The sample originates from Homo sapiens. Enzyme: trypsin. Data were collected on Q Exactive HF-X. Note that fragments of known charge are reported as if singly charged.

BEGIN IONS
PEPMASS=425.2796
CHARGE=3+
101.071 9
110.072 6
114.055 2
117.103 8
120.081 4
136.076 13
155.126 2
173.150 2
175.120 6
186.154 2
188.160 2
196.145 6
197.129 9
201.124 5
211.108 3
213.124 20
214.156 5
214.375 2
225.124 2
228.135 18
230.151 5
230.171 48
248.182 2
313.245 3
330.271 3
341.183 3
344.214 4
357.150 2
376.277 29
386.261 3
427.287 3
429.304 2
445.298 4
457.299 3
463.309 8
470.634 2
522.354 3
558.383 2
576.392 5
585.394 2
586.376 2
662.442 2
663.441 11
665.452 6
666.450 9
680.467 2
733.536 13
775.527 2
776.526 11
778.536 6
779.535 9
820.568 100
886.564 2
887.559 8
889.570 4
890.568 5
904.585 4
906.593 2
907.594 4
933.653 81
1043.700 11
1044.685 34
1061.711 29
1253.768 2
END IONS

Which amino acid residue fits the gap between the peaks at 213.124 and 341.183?
A difference of 128.059 is observed; it matches glutamine (Q), residue mass 128.059.

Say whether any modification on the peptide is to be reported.
Yep: acetylation on the N-terminus, a TMT 6/10/11-plex tag on K6 and a TMT 6/10/11-plex tag on K7.

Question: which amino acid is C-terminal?
K, lysine.

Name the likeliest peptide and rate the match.
(+42.01)-AVQISK(+229.16)K(+229.16) (confidence 99%)

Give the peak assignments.
- imm Q, 101.07
- b1, 114.06
- internal-IS, 201.12
- b2, 213.12
- internal-VQ, 228.14
- intact tag, 230.17
- b3, 341.18
- y1, 376.28
- internal-SK(+229.16)-H2O, 427.29
- internal-SK(+229.16), 445.30
- y5-H2O^2, 522.35
- internal-ISK(+229.16), 558.38
- y2, 733.54
- y3, 820.57
- y4, 933.65
- y5-H2O, 1043.70
- y5-NH3, 1044.69
- y5, 1061.71